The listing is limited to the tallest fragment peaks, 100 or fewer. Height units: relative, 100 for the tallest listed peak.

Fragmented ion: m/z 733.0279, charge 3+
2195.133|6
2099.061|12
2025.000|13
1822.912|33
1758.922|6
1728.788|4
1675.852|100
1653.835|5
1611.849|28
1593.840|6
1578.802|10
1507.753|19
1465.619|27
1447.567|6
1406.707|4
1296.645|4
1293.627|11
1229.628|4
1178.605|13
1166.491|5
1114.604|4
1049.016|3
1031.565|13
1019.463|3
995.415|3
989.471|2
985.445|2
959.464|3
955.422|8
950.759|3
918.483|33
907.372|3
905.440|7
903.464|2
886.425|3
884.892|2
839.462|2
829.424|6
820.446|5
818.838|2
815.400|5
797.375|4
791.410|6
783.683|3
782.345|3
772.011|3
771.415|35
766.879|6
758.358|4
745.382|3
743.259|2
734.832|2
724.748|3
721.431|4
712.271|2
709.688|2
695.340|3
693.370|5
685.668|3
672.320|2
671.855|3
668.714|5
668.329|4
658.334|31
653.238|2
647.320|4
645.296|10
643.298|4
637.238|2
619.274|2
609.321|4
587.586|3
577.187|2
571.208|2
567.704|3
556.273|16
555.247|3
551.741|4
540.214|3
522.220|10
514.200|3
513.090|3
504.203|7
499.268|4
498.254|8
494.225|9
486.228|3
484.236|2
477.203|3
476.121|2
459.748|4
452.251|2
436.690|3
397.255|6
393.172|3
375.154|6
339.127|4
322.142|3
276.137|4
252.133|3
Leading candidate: TASDFPATLDM(+15.99)IFITC(+57.02)HLK
Match probability: 99%
Not ruled out: none
Modifications: oxidation on M11 and carbamidomethylation on C16
Elemental formula: C98H153N23O30S2
Mass error: +1.1 ppm
Intensity explained: 61%
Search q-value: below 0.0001
From protein: Zona pellucida sperm-binding protein 3 (LOC100380781, A0A1S3KPB9)
Precursor neutral mass: 2196.062 Da
Order taken from the database: T1-A2, S3-D4, T15-C16, H17-K19
Peak identities:
ion	m/z
y3	397.255
y5	658.334
y6	771.415
y7	918.483
y7 2+	459.748
y8	1031.565
y9	1178.605
y10	1293.627
y10 2+	647.320
y11	1406.707
y12	1507.753
y13	1578.802
y14	1675.852
y15	1822.912
y17	2025.000
b4	375.154
b5	522.220
b6	619.274
b10	1019.463
b11	1166.491
y9-CH4SO	1114.604
y10-CH4SO	1229.628
y11-NH3 2+	695.340
y12-H2O 2+	745.382
y14-CH4SO	1611.849
y14-H2O 2+	829.424
y15-CH4SO	1758.922
y15-NH3 2+	903.464
b5-H2O	504.203
b9-H2O	886.425
a5	494.225
int TLDM(+15.99)	477.203
int PATLD	498.254

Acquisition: The sample was digested using trypsin. Instrument for these spectra: timsTOF Pro.